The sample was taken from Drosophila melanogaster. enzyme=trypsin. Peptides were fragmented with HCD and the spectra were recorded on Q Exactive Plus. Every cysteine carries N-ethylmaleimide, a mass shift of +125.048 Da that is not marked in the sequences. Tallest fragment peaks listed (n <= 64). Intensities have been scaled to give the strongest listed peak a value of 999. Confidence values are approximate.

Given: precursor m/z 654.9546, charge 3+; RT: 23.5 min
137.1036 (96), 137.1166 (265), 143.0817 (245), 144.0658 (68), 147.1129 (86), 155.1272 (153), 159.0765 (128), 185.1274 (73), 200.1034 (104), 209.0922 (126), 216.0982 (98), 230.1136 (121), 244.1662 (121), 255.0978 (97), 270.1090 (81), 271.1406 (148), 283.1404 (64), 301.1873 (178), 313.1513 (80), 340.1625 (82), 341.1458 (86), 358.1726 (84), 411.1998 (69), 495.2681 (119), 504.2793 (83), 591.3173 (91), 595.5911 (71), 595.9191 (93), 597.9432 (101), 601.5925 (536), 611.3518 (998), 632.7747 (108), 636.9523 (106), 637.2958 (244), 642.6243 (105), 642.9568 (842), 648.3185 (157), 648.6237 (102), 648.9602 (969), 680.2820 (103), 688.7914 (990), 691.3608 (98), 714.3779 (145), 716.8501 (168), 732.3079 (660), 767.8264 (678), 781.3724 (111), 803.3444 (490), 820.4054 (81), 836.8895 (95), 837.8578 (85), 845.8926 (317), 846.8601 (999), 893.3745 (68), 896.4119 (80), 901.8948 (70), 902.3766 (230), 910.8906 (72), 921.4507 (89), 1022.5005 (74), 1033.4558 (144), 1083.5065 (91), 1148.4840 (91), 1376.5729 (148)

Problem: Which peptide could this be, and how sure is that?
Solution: AAQSAASPMDNDQEERDK
Probability: 99%

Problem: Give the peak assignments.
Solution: 147.1129 [y1] | 1033.4558 [y8] | 1148.4840 [y9] | 1376.5729 [y11] | 688.7914 [y11++] | 732.3079 [y12++] | 767.8264 [y13++] | 803.3444 [y14++] | 846.8601 [y15++] | 910.8906 [y16++] | 143.0817 [b2] | 271.1406 [b3] | 358.1726 [b4] | 680.2820 [y11-NH3++] | 837.8578 [y15-H2O++] | 340.1625 [b4-H2O] | 341.1458 [b4-NH3] | 411.1998 [b5-H2O] | 159.0765 [internal SA] | 200.1034 [internal AQ] | 216.0982 [internal QS] | 230.1136 [internal SAA]

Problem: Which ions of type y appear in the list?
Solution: y1, y8, y9, y11, y12, y13, y14, y15 and y16.

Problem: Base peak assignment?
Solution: Identity of m/z 846.8601: y15++ - the last 15 residues (SAASPMDNDQEERDK), charge 2+.

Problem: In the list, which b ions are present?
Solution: b2, b3 and b4.